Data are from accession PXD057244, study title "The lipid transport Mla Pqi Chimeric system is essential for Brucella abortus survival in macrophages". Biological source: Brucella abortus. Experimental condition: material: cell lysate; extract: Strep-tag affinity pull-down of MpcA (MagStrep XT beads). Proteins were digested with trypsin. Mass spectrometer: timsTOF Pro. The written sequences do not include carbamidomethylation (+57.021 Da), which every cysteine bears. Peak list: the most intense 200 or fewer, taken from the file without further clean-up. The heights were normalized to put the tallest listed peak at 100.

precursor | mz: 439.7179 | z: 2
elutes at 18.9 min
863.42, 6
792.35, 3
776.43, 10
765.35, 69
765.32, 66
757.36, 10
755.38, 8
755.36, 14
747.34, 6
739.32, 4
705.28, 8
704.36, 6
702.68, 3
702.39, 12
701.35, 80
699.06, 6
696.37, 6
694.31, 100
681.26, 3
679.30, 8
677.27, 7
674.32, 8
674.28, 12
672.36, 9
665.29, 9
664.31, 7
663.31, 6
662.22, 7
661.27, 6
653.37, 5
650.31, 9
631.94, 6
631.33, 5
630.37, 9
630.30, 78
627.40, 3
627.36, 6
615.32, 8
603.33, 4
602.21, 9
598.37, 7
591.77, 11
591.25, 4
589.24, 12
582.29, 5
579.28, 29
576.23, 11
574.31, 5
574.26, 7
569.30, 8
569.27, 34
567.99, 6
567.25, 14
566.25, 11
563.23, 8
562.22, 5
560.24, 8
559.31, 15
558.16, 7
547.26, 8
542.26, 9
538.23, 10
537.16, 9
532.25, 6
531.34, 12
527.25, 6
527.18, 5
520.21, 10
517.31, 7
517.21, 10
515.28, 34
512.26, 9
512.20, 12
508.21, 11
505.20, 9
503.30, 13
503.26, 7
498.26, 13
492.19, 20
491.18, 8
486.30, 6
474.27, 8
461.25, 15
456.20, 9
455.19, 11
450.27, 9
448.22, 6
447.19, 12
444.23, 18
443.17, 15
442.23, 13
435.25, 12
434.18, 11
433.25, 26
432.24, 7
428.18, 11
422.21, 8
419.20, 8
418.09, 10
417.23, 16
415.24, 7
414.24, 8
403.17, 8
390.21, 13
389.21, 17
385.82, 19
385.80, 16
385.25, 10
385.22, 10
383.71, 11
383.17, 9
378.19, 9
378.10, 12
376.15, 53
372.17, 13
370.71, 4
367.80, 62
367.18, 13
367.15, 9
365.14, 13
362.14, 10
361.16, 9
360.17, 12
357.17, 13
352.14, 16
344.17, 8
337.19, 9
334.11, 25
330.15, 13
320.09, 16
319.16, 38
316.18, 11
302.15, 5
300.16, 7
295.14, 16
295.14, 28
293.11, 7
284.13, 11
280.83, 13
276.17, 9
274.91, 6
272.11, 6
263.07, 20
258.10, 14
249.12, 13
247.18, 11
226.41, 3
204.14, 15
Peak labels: 204.14 -> y2 +GK; 319.16 -> y3 +D; 432.24 -> y4 +I; 579.28 -> y5 +M(ox); 694.31 -> y6 +D; 765.35 -> y7 +A; 383.17 -> y7²⁺; 300.16 -> b3 +LAD; 447.19 -> b4 +M(ox); 414.24 -> y4-H2O; 515.28 -> y5-CH4SO; 630.30 -> y6-CH4SO; 677.27 -> y6-NH3; 747.34 -> y7-H2O; 542.26 -> b5-H2O; 419.20 -> a4
Candidates, best first:
* LADM(ox)IDGK (confidence 0.99)
Modified residues: oxidation on M4
Elemental formula: C36H63N9O14S
Monoisotopic mass: 877.4215 Da
Error: -0.3 ppm
Intensity explained: 22%
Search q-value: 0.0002
Protein's organism: Brucella abortus
Order not fixed by the main ion series: G7-K8